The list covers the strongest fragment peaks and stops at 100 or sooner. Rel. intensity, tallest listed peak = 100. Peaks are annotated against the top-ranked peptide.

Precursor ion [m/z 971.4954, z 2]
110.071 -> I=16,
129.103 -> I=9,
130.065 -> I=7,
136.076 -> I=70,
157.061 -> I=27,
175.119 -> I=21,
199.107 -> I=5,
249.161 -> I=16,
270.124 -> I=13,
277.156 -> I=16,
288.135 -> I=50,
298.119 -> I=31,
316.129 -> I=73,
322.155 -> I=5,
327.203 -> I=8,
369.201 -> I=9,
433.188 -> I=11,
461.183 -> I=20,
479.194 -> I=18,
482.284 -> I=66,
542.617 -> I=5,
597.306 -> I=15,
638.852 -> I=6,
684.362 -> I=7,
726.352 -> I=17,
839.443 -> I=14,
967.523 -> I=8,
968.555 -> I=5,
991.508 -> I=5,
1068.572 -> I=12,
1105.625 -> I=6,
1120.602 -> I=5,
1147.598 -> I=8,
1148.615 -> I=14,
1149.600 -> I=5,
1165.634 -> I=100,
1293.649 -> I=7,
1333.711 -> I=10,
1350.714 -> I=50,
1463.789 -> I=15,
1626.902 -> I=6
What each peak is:
y1 +R 175.119
y3 +GH 369.201
y4 +L 482.284
y5 +D 597.306
y6 +E 726.352
y7 +L 839.443
y8 +K 967.523
y9 +T 1068.572
y10 +P 1165.634
y12 +GQ 1350.714
y13 +L 1463.789
b2 +EW 316.129
b3 +Y 479.194
y10-NH3 1148.615
y12-NH3 1333.711
b2-H2O 298.119
b3-H2O 461.183
a2 288.135
int. PT 199.107
int. YL-CO 249.161
int. YL 277.156
int. PTK 327.203
immonium H 110.071
immonium Y 136.076
Ranking:
- EWYLGQPTKLEDLGHR (prob. 99%)
Formula: C88H132N24O26 | Monoisotopic mass: 1940.9745 Da | Explained intensity: 83% | Bonds covered: 12 of 15 | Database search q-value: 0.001 | Measured neutral mass: 1940.976 Da

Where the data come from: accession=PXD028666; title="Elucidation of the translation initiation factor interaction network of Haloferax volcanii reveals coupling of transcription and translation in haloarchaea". Taxonomy: Haloferax volcanii. Sample conditions: material: cytoplasmic extract, nickel affinity eluate; extract: His6-tag co-affinity isolation, tryptic digest. Proteolytic enzyme: trypsin. Data were collected with HCD fragmentation on LTQ Orbitrap Velos.